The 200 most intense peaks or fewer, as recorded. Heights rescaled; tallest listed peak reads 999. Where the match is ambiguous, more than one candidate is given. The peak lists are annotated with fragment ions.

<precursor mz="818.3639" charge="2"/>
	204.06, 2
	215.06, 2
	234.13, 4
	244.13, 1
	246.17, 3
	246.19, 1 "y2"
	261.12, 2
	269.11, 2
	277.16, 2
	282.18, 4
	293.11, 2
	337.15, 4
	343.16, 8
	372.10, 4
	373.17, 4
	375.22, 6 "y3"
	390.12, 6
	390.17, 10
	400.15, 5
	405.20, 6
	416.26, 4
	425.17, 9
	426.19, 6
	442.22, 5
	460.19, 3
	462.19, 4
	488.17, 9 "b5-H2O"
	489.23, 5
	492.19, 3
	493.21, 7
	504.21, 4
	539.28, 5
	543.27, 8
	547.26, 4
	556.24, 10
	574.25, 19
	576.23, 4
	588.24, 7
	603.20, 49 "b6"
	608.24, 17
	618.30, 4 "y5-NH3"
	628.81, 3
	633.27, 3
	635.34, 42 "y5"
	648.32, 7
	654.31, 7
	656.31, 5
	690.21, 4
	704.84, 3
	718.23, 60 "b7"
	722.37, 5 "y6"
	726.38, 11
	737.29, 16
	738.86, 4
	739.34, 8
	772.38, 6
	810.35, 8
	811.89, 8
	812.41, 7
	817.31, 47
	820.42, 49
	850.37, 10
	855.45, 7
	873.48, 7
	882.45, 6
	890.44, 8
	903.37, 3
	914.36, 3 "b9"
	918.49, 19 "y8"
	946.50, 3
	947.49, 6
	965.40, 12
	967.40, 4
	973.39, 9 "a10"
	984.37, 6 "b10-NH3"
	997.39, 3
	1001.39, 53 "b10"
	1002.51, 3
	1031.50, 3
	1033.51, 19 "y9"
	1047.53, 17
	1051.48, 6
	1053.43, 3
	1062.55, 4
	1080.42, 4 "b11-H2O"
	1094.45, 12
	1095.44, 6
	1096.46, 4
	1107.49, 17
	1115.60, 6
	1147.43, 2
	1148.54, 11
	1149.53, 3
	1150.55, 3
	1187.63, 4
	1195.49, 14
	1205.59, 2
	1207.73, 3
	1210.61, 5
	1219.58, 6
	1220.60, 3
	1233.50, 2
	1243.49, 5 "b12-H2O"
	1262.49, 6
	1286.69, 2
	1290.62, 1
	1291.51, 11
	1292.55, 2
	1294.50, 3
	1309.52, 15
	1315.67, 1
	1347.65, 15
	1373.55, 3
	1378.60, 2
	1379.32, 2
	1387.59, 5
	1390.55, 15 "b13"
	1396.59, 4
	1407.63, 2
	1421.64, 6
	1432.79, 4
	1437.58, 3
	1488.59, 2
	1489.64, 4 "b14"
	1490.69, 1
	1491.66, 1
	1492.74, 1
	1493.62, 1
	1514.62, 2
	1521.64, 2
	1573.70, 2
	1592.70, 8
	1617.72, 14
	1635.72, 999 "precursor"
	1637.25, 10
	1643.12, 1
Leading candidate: M[+15.9949]DATAN[-17.0265]DVPSPYEVK
Assignment confidence: outside chance
Alternative assignments: none

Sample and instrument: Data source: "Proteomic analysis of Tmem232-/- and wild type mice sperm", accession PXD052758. Sample from Mus musculus. Experimental condition: material: sperm from caudal epididymis; time: 8 weeks old; multiplexed genotypes: Tmem232 knockout and wild type. Digestion: trypsin. The peptides were measured on timsTOF Pro. Peaks come from MaxQuant's processed lists, in which most multiply charged fragments are given as 1+.